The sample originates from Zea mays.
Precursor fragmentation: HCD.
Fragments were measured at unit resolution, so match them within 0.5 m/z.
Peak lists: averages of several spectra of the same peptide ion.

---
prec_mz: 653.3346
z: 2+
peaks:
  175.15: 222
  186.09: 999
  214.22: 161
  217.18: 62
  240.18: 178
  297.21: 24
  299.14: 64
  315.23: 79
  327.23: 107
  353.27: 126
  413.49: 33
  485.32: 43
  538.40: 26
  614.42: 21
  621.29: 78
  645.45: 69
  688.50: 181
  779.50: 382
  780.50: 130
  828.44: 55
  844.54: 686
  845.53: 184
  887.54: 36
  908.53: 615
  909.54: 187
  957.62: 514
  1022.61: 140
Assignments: {"y1": 175.15, "b2": 186.09, "y4": 621.29, "y6": 779.50, "y6 M+1": 780.50, "y7": 908.53, "y7 M+1": 909.54}
Suggested sequence: ANVLEASM(+15.99)LWR, 0.95; alternatively ANVLEASMLW(+15.99)R, 0.05
The peaks do not settle the modification site.
Chemical formula: C57H92N16O17S; Order not shown by the fragments: A1-N2, V3-L4, A6-S7, M8-W10